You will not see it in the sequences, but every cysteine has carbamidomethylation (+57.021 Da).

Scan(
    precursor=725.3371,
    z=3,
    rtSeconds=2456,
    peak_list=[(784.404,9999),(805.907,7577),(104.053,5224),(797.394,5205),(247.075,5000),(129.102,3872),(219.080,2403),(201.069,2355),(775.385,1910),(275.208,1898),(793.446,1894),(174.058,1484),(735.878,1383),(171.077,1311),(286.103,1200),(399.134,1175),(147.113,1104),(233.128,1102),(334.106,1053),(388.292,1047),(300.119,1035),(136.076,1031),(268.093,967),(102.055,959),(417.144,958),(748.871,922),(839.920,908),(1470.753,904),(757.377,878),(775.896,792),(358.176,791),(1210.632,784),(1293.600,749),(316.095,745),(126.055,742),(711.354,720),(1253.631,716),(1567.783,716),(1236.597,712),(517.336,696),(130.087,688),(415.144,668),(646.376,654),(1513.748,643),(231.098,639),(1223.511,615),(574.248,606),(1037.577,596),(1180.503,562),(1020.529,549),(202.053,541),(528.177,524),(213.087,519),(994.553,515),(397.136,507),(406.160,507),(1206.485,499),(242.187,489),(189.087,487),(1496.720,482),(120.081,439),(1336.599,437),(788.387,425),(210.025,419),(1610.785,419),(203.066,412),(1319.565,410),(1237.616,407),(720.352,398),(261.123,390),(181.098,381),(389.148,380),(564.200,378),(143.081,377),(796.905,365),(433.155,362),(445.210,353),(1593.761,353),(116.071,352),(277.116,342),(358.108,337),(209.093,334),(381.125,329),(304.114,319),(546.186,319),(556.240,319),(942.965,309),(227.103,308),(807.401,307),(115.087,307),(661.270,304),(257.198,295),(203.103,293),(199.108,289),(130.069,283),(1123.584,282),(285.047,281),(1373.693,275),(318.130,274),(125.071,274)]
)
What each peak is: 147.11 (y1), 275.21 (y2), 388.29 (y3), 517.34 (y4), 646.38 (y5), 793.45 (y6), 1037.58 (y8), 1253.63 (y10), 1513.75 (y12), 757.38 (y12^2), 1610.79 (y13), 805.91 (y13^2), 247.08 (b2), 334.11 (b3), 564.20 (b5), 129.10 (y1-18), 130.09 (y1-17), 257.20 (y2-18), 1020.53 (y8-17), 1236.60 (y10-17), 1496.72 (y12-17), 748.87 (y12-17^2), 1593.76 (y13-17), 796.91 (y13-18^2), 797.39 (y13-17^2), 316.10 (b3-18), 417.14 (b4-18), 546.19 (b5-18), 219.08 (a2), 171.08 (ST-18 internal), 189.09 (ST internal), 199.11 (EP-28 internal), 203.07 (DS internal), 203.10 (TE-28 internal), 209.09 (EP-18 internal), 213.09 (TE-18 internal), 227.10 (EP internal), 231.10 (TE internal), 233.13 (PY-28 internal), 242.19 (IK internal), 261.12 (PY internal), 277.12 (FE internal), 286.10 (DST-18 internal), 300.12 (STE-18 internal), 304.11 (DST internal), 318.13 (STE internal), 358.18 (PPY internal), 406.16 (FEE internal), 433.16 (DSTE internal), 445.21 (PPYS internal), 574.25 (PPYSE internal), 102.06 (Imm-E), 104.05 (Imm-M), 120.08 (Imm-F), 136.08 (Imm-Y)
Sequence: MDSTEPPYSESR(cit)FEEIKK, probability 85% / something unlisted, probability 15%
Mods: citrullination on R12; Calculated mass: 2172.9885 Da; Error: +0.4 ppm; Matched intensity: 62%; Bonds covered: 12 of 17; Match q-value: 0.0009; Order not fixed by the main ion series: M1-D2, T4-E5, P7-Y8, S9-E10, S11-R12

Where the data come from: Enzyme: trypsin. Instrument: Q Exactive; fragmentation: HCD.